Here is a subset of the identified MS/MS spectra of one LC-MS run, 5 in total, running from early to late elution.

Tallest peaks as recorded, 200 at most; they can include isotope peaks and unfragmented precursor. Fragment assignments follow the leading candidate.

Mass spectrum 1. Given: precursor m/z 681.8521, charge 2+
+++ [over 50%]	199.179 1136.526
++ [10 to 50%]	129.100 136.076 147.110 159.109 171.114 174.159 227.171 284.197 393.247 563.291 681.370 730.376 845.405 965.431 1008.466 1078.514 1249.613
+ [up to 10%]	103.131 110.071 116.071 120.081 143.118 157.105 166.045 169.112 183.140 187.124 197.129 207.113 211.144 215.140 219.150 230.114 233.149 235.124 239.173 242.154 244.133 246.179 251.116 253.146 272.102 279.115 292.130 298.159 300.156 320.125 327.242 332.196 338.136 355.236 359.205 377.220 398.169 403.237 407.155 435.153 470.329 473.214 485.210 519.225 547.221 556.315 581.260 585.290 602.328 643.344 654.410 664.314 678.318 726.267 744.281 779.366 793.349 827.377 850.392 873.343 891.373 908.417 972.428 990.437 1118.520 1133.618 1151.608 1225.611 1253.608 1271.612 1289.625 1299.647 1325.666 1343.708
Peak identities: 147.110: y1, 246.179: y2, 393.247: y3, 556.315: y4, 643.344: y5, 730.376: y6, 845.405: y7, 1008.466: y8, 1136.526: y10, 1249.613: y11, 284.197: b3, 355.236: b4, 1118.520: y10-H2O, 199.179: a2, 327.242: a4, 143.118: internal LG-CO, 171.114: internal LG, 292.130: internal GAY, 320.125: internal SSY-H2O, 338.136: internal SSY, 398.169: internal SYF, 407.155: internal GAYD, 120.081: immonium F, 136.076: immonium Y
Sequences that fit: {"ILGAYDSSYFVK": "near certain"}
Precursor error: +2.1 ppm; Intensity explained: 53%; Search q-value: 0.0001

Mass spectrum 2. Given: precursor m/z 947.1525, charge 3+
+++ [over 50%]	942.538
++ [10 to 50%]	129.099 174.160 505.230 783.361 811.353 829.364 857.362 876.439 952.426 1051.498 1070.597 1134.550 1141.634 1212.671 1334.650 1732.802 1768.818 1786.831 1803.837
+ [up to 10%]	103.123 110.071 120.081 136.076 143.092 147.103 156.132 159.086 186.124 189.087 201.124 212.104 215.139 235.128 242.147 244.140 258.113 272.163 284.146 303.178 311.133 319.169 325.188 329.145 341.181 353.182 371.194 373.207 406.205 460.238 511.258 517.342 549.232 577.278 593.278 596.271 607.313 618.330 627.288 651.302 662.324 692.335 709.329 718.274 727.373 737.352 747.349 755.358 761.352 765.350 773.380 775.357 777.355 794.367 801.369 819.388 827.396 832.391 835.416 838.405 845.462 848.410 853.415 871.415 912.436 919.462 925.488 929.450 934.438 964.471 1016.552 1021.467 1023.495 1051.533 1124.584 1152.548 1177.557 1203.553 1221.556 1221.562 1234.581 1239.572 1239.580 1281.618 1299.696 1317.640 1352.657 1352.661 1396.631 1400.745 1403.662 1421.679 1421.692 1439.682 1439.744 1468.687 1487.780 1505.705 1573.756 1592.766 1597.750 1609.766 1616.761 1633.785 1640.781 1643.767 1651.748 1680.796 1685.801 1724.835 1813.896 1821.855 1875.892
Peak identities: 319.169: y3, 406.205: y4, 942.538: y9, 1070.597: y10, 1141.634: y11, 1212.671: y12, 1299.696: y13, 1400.745: y14, 1487.780: y15, 272.163: b3, 709.329: b7, 952.426: b9, 1051.498: b10, 1152.548: b11, 1239.580: b12, 1352.657: b13, 1439.682: b14, 244.140: y2-H2O, 577.278: b6-H2O, 1134.550: b11-H2O, 1221.562: b12-H2O, 1334.650: b13-H2O, 1421.679: b14-H2O, 1609.766: b16-H2O, 1680.796: b17-H2O, 1023.495: a10, 325.188: internal PNL, 110.071: immonium H
Sequences that fit: {"GTLEGHNGWVTSLSTSAAQPNLLVSGSR": "near certain"}
Precursor error: +3.4 ppm; Intensity explained: 32%; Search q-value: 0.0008
Probable second peptide in the scan: EQLQDM(+15.99)GLEDLFSPEK [z=2] - 371.194: b3, 373.207: y3, 460.238: y4, 607.313: y5, 835.416: y7, 1396.631: y12

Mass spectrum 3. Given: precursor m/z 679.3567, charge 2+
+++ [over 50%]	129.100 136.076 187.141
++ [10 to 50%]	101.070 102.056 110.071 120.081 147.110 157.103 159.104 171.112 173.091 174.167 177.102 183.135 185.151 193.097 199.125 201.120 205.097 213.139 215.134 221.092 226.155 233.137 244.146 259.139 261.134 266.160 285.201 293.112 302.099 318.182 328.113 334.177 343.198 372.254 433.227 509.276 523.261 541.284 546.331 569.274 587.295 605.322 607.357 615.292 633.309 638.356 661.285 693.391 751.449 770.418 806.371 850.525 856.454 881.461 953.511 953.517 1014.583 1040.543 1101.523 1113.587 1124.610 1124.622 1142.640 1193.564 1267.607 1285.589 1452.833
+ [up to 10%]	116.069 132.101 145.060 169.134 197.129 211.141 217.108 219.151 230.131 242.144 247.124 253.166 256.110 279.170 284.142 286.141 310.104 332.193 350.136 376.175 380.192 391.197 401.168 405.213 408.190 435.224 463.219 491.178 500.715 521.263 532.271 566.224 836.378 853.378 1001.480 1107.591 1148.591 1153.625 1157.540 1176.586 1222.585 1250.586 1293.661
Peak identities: 332.193: y3, 693.391: y6, 856.454: y7, 953.511: y8, 1040.543: y9, 1153.625: y10, 205.097: b2, 318.182: b3, 405.213: b4, 177.102: a2, 120.081: immonium F, 136.076: immonium Y
Sequences that fit: {"GFISPYFITNAK": "very likely"}
Precursor error: -6.6 ppm; Intensity explained: 17%; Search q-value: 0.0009

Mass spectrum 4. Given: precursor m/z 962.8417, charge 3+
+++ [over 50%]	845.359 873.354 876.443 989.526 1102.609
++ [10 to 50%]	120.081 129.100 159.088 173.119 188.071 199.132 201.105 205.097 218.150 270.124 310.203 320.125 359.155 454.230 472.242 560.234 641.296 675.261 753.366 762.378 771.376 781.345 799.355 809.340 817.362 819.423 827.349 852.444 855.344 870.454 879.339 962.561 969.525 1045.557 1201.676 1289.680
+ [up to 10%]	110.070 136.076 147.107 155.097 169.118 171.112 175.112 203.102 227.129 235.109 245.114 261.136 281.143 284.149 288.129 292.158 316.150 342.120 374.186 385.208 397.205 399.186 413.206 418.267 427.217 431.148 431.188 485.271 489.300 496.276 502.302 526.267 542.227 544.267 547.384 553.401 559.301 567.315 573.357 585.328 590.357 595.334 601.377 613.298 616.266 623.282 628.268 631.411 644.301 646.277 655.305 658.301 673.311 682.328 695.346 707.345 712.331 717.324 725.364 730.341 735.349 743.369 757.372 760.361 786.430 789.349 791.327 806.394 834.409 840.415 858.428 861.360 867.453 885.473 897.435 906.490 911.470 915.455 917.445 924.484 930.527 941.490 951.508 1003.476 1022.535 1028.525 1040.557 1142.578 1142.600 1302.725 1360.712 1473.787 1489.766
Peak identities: 218.150: y2, 418.267: y4, 489.300: y5, 590.357: y6, 819.423: y9, 876.443: y10, 989.526: y11, 1102.609: y12, 1201.676: y13, 1302.725: y14, 1473.787: y16, 359.155: b4, 472.242: b5, 585.328: b6, 870.454: b9, 969.525: b10, 1040.557: b11, 858.428: y10-H2O, 915.455: y20-NH3(2+), 1142.600: y25-H2O(2+), 454.230: b5-H2O, 567.315: b6-H2O, 753.366: b8-H2O, 852.444: b9-H2O, 951.508: b10-H2O, 385.208: internal DAVV
Sequences that fit: {"GTEALLDAVVASSQAGNTVIIGGGDTATVAK": "near certain"}
Precursor error: +1.8 ppm; Intensity explained: 30%; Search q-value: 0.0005

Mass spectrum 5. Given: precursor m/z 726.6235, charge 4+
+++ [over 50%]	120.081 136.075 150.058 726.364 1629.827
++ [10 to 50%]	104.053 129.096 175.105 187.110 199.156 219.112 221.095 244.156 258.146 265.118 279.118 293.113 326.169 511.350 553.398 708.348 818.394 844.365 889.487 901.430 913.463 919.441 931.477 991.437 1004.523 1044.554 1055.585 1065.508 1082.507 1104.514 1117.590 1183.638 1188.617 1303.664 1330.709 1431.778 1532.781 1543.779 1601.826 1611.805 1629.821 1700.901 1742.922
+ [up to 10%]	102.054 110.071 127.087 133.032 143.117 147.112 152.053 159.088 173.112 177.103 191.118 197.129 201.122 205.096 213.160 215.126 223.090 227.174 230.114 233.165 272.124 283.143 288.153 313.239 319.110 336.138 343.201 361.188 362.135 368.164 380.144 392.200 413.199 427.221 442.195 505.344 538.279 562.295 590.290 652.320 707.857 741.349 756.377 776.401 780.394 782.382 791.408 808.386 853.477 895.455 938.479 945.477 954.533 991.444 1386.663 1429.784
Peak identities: 853.477: y7, 954.533: y8, 1055.585: y9, 1183.638: y11, 1330.709: y12, 1429.784: y13, 1601.826: y15, 1700.901: y16, 844.365: b8, 991.437: b9, 1104.514: b10, 230.114: internal GAT, 272.124: internal VGD, 102.054: immonium E, 110.071: immonium H, 120.081: immonium F
Sequences that fit: {"DADKEDVAFLVVGDVFGATTHTDLVLR": "very likely"}
Precursor error: -2.2 ppm; Intensity explained: 23%; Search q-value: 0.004

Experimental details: The protease used was trypsin.